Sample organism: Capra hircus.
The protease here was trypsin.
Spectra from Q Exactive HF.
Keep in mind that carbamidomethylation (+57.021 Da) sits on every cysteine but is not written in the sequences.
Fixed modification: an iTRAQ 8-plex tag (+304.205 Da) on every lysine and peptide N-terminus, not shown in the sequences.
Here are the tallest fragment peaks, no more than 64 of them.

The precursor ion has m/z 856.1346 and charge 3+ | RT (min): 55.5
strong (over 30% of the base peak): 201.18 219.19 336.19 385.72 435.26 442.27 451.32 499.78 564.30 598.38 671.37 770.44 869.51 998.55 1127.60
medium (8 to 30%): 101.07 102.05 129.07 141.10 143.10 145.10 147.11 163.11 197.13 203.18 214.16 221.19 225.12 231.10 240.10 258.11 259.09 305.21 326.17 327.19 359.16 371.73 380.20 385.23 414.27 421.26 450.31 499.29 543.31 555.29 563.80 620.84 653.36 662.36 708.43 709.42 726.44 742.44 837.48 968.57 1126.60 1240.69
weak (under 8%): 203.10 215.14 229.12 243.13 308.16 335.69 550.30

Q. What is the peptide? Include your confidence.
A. HTQVVEELTEQLEQFK
Assignment confidence: confident

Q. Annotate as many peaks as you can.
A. 101.07 -> Imm-Q | 102.05 -> Imm-E | 197.13 -> internal-LT-H2O | 203.10 -> internal-TE-CO | 215.14 -> internal-LT | 225.12 -> internal-EL-H2O | 229.12 -> internal-VE | 231.10 -> internal-TE | 240.10 -> internal-EQ-H2O | 243.13 -> internal-EL | 258.11 -> internal-EQ | 259.09 -> internal-EE | 305.21 -> tag ion | 327.19 -> b3-H2O^2 | 336.19 -> b3^2 | 359.16 -> internal-TEQ | 385.72 -> b4^2 | 414.27 -> a1 | 435.26 -> b5^2 | 442.27 -> b1 | 451.32 -> y1 | 499.78 -> b6^2 | 543.31 -> b2 | 555.29 -> b7-H2O^2 | 564.30 -> b7^2 | 598.38 -> y2 | 620.84 -> b8^2 | 653.36 -> b3-H2O | 662.36 -> b9-H2O^2 | 671.37 -> b3 | 709.42 -> y3-NH3 | 726.44 -> y3 | 770.44 -> b4 | 837.48 -> y4-H2O | 869.51 -> b5 | 968.57 -> y5 | 998.55 -> b6 | 1127.60 -> b7 | 1240.69 -> b8